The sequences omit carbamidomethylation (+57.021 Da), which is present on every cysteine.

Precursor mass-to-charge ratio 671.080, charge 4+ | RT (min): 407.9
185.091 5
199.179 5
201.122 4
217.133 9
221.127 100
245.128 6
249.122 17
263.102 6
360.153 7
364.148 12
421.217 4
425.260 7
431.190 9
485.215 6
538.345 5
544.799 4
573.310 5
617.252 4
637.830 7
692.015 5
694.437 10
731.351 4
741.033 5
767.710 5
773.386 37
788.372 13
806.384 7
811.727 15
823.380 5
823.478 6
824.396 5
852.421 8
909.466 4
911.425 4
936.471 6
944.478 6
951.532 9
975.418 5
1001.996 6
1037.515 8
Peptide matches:
  TFDPFADALKGEDEGHQEGVIHIR, 99%
Mods: none
Monoisotopic mass: 2680.2881 Da
Share of listed intensity explained: 81%
Residues the ladder does not order: T1-F2, A8-L9, G11-D13, G19-V20, H22-R24
What each peak is: {"PF-CO internal": 217.133, "a2": 221.127, "PF internal": 245.128, "b2": 249.122, "FD internal": 263.102, "FDP internal": 360.153, "b3": 364.148, "y3": 425.260, "DPFA internal": 431.190, "y4": 538.345, "y9(2+)": 544.799, "y10(2+)": 573.310, "y11(2+)": 637.830, "y19(3+)": 692.015, "y6": 694.437, "y20(3+)": 741.033, "y21(3+)": 773.386, "y14(2+)": 788.372, "y22(3+)": 811.727, "y7": 823.478, "y15(2+)": 852.421, "y17(2+)": 944.478, "y8": 951.532, "y18(2+)": 1001.996, "y19(2+)": 1037.515}

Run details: The sample was taken from Trichoplax sp. H2. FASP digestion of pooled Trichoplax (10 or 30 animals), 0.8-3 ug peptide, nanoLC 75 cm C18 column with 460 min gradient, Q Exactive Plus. Conditions of this sample: material: whole animals. Protein digestion was performed with trypsin. The technique used to fragment the peptides was HCD.